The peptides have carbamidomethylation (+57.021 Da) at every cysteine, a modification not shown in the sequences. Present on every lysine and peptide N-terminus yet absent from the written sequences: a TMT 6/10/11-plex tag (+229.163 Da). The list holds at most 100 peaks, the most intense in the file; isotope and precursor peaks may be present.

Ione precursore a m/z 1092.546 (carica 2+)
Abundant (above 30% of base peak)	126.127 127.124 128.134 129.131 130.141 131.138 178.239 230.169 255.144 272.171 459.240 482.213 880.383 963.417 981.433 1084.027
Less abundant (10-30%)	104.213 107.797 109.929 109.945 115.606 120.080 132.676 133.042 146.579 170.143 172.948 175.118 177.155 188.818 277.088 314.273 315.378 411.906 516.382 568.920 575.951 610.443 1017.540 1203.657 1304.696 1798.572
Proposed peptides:
1. NDEYETLFNMVVEVPR: very likely, 90%
Molecular formula: C94[13C]4H151N22[15N]O31S
Explained intensity: 59%
Cleavages seen: 5 of 15
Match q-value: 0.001
Neutral mass: 2183.077 Da
Peak assignments:
  120.080 Imm-F
  126.127 tag reporter
  127.124 tag reporter
  128.134 tag reporter
  129.131 tag reporter
  130.141 tag reporter
  131.138 tag reporter
  175.118 y1
  230.169 intact tag
  255.144 y2-NH3
  272.171 y2
  459.240 b2
  880.383 b5
  963.417 b6-H2O
  981.433 b6
  1084.027 parent-NH3^2
  1203.657 y10
  1304.696 y11

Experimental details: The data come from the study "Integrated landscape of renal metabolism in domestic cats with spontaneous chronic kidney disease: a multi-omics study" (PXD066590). Organism: Felis catus. Protein digestion was performed with trypsin. Acquisition instrument: Orbitrap Fusion Lumos.